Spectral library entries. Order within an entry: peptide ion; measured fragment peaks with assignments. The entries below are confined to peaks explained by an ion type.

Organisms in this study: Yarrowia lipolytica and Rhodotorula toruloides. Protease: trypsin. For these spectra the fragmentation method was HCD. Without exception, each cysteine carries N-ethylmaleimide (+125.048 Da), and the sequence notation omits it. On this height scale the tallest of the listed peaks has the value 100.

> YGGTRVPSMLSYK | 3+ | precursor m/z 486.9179
ion 129.102: 3.0 "y1-H2O"
ion 130.086: 2.2 "y1-NH3"
ion 136.075: 52.2 "Y immonium"
ion 147.112: 5.0 "y1"
ion 193.096: 3.0 "a2"
ion 221.092: 3.9 "b2"
ion 310.176: 4.2 "y2"
ion 372.198: 1.0 "internal GGTR"
ion 397.208: 4.5 "y3"
ion 413.212: 2.1 "y7 2+"
ion 475.235: 1.1 "b9 2+"
ion 480.911: 2.9 "prec-H2O 3+"
ion 510.291: 2.9 "y4"
ion 535.261: 1.8 "b5"
ion 591.321: 1.9 "y10 2+"
ion 610.825: 1.3 "y11-H2O 2+"
ion 619.831: 26.6 "y11 2+"
ion 634.330: 1.9 "b6"
ion 639.336: 5.3 "y12-H2O 2+"
ion 641.331: 1.6 "y5"
ion 648.342: 100.0 "y12 2+"
ion 728.364: 3.0 "y6"
ion 825.416: 4.0 "y7"
ion 949.452: 1.5 "b9"
ion 1121.574: 1.6 "a11"
ion 1149.568: 3.9 "b11"
Probability correct: 0.99

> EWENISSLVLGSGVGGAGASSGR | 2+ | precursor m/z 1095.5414
ion 232.140: 3.3 "y2"
ion 244.092: 6.2 "internal EN"
ion 288.131: 3.3 "a2"
ion 298.117: 12.3 "b2-H2O"
ion 316.128: 3.5 "b2"
ion 319.171: 4.6 "y3"
ion 406.201: 6.2 "y4"
ion 427.161: 5.7 "b3-H2O"
ion 430.172: 3.7 "internal WEN"
ion 445.169: 2.6 "b3"
ion 534.262: 10.1 "y6"
ion 541.202: 5.5 "b4-H2O"
ion 543.251: 2.9 "internal WENI"
ion 559.211: 7.6 "b4"
ion 605.301: 3.8 "y7"
ion 644.303: 5.1 "y8-H2O"
ion 654.288: 13.9 "b5-H2O"
ion 655.270: 3.4 "b5-NH3"
ion 662.319: 9.4 "y8"
ion 672.298: 14.6 "b5"
ion 719.341: 30.3 "y9"
ion 741.317: 3.2 "b6-H2O"
ion 759.331: 4.7 "b6"
ion 818.408: 6.4 "y10"
ion 828.350: 5.6 "b7-H2O"
ion 846.360: 2.8 "b7"
ion 875.430: 22.2 "y11"
ion 941.429: 6.6 "b8-H2O"
ion 945.444: 4.0 "y12-NH3"
ion 959.441: 7.6 "b8"
ion 962.461: 23.5 "y12"
ion 1001.479: 3.2 "y13-H2O"
ion 1019.483: 100.0 "y13"
ion 1040.497: 7.0 "b9-H2O"
ion 1058.511: 14.7 "b9"
ion 1086.527: 2.6 "prec-H2O 2+"
ion 1114.548: 2.9 "y14-H2O"
ion 1132.566: 80.4 "y14"
ion 1171.597: 6.1 "b10"
ion 1231.634: 46.7 "y15"
ion 1344.714: 16.8 "y16"
ion 1431.746: 22.9 "y17"
ion 1500.771: 3.0 "y18-H2O"
ion 1518.781: 53.7 "y18"
ion 1745.903: 5.8 "y20"
Probability correct: 0.99

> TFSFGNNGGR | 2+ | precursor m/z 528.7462
ion 120.080: 8.8 "F immonium"
ion 175.118: 2.9 "y1"
ion 207.112: 7.1 "internal FS-CO"
ion 221.128: 70.2 "a2"
ion 235.107: 3.2 "internal FS"
ion 249.122: 18.0 "b2"
ion 289.160: 2.6 "y3"
ion 318.143: 3.8 "b3-H2O"
ion 336.155: 5.4 "b3"
ion 361.172: 4.8 "y7 2+"
ion 395.684: 2.5 "y8-H2O 2+"
ion 403.206: 2.6 "y4"
ion 404.689: 1.9 "y8 2+"
ion 517.247: 4.3 "y5"
ion 519.741: 5.9 "prec-H2O 2+"
ion 557.242: 2.5 "y6-NH3"
ion 574.268: 29.0 "y6"
ion 721.338: 24.1 "y7"
ion 790.361: 3.5 "y8-H2O"
ion 791.341: 3.9 "y8-NH3"
ion 808.369: 100.0 "y8"
ion 955.432: 1.7 "y9"
Probability correct: 0.99

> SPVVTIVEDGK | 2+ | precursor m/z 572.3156
ion 129.102: 8.3 "y1-H2O"
ion 147.112: 7.2 "y1"
ion 157.097: 44.1 "a2"
ion 169.133: 18.8 "internal PV-CO"
ion 185.092: 43.5 "b2"
ion 187.144: 5.3 "internal TI-CO"
ion 197.129: 17.0 "internal PV"
ion 204.134: 21.4 "y2"
ion 215.139: 4.5 "internal TI"
ion 266.151: 8.2 "b3-H2O"
ion 284.161: 65.1 "b3"
ion 296.196: 16.7 "internal PVV"
ion 314.208: 7.0 "internal VTI"
ion 319.162: 21.9 "y3"
ion 355.235: 11.6 "a4"
ion 383.229: 16.5 "b4"
ion 397.245: 5.3 "internal PVVT"
ion 430.193: 7.7 "y4-H2O"
ion 448.205: 19.3 "y4"
ion 466.263: 12.0 "b5-H2O"
ion 484.279: 4.1 "b5"
ion 528.802: 20.1 "y10 2+"
ion 547.275: 36.6 "y5"
ion 660.359: 27.0 "y6"
ion 761.408: 100.0 "y7"
ion 842.465: 5.8 "y8-H2O"
ion 860.476: 90.2 "y8"
ion 959.543: 37.7 "y9"
Probability correct: 0.99

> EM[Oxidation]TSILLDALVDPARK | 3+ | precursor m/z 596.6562
ion 129.101: 15.7 "y1-H2O"
ion 173.127: 20.1 "internal SI-CO"
ion 201.123: 22.4 "internal SI"
ion 229.117: 21.4 "internal LD"
ion 259.073: 55.9 "b2-H2O"
ion 343.205: 26.3 "y6 2+"
ion 360.118: 25.5 "b3-H2O"
ion 471.303: 88.9 "y4"
ion 549.317: 42.3 "y10 2+"
ion 578.260: 54.8 "b5"
ion 586.326: 47.7 "y5"
ion 605.861: 100.0 "y11 2+"
ion 662.402: 35.4 "y12 2+"
ion 685.395: 62.0 "y6"
ion 705.914: 33.1 "y13 2+"
ion 756.444: 57.8 "y14 2+"
ion 798.485: 24.7 "y7"
ion 984.541: 33.4 "y9"
Probability correct: 0.99